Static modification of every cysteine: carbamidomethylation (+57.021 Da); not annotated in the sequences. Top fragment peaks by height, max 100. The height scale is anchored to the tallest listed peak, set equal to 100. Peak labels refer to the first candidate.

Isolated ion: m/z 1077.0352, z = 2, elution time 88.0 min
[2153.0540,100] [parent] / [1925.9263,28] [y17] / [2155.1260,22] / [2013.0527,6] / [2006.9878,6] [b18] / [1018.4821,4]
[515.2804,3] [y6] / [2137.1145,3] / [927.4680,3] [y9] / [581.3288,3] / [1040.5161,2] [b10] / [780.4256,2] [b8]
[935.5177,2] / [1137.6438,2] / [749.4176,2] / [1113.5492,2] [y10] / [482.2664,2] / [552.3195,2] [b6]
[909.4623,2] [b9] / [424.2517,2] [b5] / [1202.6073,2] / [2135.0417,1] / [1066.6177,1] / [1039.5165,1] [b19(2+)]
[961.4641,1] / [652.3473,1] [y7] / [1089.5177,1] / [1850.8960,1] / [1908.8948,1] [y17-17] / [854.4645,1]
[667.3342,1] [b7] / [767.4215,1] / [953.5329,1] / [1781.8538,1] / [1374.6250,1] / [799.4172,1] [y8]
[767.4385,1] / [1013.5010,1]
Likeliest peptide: AGVPVQDIEMWQFHPTGIAG
Confidence in the match: near certain
Next best: none
Mods: none
Theoretical neutral mass: 2152.0412 Da
Mass error: +6.8 ppm
Bonds covered: 13 of 19
Specificity: one end was not made by the enzyme

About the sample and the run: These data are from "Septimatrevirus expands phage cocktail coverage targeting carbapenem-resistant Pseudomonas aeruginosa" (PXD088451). Proteins were cut into peptides with trypsin. Spectra from timsTOF HT.